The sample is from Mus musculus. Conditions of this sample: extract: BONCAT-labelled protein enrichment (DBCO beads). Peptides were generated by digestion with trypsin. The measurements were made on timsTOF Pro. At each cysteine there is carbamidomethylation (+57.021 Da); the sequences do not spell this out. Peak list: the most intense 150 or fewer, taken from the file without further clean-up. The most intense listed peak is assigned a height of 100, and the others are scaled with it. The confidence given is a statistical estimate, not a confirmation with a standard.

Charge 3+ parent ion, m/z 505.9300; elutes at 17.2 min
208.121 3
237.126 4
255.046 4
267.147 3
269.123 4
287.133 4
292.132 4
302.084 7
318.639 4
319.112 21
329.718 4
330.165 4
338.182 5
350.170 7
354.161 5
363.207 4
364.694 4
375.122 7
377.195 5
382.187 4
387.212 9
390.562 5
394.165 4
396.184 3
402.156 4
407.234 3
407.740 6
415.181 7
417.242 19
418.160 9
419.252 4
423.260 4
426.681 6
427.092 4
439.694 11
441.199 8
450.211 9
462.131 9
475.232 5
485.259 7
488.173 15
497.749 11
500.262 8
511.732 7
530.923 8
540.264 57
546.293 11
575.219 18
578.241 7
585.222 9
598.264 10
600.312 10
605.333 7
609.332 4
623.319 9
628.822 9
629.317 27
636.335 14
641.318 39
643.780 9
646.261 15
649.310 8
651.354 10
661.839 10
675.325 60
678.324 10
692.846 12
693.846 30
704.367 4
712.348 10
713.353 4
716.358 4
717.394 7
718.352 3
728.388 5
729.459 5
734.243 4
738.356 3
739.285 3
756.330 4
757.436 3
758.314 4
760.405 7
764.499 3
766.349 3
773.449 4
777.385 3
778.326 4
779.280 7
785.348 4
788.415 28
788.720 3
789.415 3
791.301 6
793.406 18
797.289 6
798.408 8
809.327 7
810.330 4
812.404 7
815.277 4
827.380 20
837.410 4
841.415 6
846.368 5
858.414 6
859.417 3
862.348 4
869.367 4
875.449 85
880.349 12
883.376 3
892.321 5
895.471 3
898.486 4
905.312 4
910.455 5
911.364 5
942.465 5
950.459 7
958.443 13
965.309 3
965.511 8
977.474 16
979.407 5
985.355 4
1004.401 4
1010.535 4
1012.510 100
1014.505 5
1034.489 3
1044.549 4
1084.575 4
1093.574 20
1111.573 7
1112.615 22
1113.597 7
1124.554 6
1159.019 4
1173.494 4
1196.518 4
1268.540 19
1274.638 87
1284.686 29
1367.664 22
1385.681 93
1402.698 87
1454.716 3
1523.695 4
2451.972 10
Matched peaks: y3 +LER at 417.242; y4 +E at 546.293; y5 +E at 675.325; y6 +L at 788.415; y7 +S at 875.449; y8 +H at 1012.510; y9 +V at 1111.573; y10 +Y at 1274.638; y11 +Q at 1402.698; b6^2 at 364.694; y2-NH3 at 287.133; y7-NH3 at 858.414; y8-H2O^2 at 497.749; y9-H2O at 1093.574; y10-H2O^2 at 628.822; y10-NH3^2 at 629.317; y11-NH3 at 1385.681; y11-H2O^2 at 692.846; parent-NH3^3 at 500.262; QY internal at 292.132; SLE internal at 330.165; HSL internal at 338.182; LEEL internal at 485.259; y6 iso1 at 789.415; y7-NH3 iso1 at 859.417
Likeliest peptide: IQYVHSLEELER
Est. probability: 99%
Calculated monoisotopic mass: 1514.7729 Da; Intensity explained: 42%; Bonds covered: 9 of 11; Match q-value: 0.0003; Species: Mus musculus; Neutral mass: 1514.768 Da; Residues the ladder does not order: L10-R12